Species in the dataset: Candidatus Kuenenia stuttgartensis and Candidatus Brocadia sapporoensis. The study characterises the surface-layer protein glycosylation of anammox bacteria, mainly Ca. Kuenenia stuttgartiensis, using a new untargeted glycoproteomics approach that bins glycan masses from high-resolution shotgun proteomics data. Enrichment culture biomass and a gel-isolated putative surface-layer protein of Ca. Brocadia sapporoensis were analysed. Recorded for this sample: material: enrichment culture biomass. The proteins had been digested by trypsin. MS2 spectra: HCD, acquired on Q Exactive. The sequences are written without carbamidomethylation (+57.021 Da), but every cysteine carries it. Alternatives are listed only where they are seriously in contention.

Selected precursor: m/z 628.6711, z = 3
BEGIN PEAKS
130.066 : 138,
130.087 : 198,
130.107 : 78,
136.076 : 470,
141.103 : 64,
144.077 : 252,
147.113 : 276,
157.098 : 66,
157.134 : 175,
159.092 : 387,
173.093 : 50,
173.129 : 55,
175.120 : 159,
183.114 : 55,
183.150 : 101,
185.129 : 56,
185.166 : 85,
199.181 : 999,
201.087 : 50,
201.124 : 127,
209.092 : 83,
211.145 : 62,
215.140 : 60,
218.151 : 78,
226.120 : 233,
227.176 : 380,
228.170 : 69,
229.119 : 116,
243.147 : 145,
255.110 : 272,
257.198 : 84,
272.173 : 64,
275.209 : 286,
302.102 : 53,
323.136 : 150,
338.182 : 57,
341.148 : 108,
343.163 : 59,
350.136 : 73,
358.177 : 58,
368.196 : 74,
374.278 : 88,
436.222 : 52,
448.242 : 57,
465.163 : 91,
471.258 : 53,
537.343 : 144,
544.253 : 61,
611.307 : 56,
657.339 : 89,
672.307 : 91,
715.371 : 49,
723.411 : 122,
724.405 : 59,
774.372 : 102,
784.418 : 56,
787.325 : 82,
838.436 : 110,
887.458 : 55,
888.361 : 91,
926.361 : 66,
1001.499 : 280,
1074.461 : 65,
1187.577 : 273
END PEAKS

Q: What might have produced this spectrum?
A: ILIDNKWYDADYVKK
Conf.: almost certain, 99%

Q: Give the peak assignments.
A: y1 147.113, y2 275.209, y3 374.278, y4 537.343, y6 723.411, y7 838.436, y8 1001.499, y9 1187.577, b2 227.176, y1-NH3 130.087, y2-H2O 257.198, a2 199.181, ID-CO internal 201.124, VK internal 228.170, ID internal 229.119, NK internal 243.147, DAD internal 302.102, IDN internal 343.163, YDA internal 350.136, DNK internal 358.177, YDAD internal 465.163, IDNK internal 471.258, DNKW internal 544.253, imm Y 136.076, imm W 159.092

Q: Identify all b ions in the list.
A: b2.

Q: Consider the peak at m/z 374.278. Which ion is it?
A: m/z 374.278 = y3; the last 3 residues (VKK), charge 1+.

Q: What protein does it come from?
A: Nitrite oxidoreductase subunit A (narG, Q1PZD8, Kuenenia stuttgartiensis), residues 365 to 379.

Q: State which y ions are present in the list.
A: y1, y2, y3, y4, y6, y7, y8 and y9.